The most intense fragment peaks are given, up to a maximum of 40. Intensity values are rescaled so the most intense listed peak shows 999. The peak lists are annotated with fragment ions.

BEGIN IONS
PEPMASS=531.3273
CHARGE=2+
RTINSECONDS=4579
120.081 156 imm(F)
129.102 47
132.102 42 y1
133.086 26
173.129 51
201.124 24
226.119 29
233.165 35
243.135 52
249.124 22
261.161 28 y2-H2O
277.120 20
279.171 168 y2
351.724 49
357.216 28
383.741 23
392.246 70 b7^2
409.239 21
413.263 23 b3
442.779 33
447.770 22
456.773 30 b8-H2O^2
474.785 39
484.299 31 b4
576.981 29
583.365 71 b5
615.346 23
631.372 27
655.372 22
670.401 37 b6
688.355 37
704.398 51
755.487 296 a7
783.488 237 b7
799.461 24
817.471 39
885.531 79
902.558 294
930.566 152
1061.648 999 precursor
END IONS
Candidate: RQKAVSLFL
How sure: 99%
Competing matches: nothing close
Molecular formula: C49H84N14O12
Monoisotopic mass: 1060.6393 Da
Precursor mass error: +0.7 ppm
Matched intensity: 63%
Bond coverage: 6 of 8
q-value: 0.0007
Protein match: Interferon alpha-inducible protein 6 (IFI6, P09912)
Location: 2-10
Protein's organism: Homo sapiens
Neutral mass: 1060.640 Da
Order not shown by the fragments: R1-K3

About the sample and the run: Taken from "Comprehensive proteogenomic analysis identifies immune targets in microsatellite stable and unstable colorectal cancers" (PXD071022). Sample: Homo sapiens. Experimental condition: material: primary tumor tissue (colon); clinical group: colorectal adenocarcinoma; extract: HLA class I peptides (W6/32 immunoprecipitation). Digestion enzyme: none used. These spectra were measured on Orbitrap Ascend.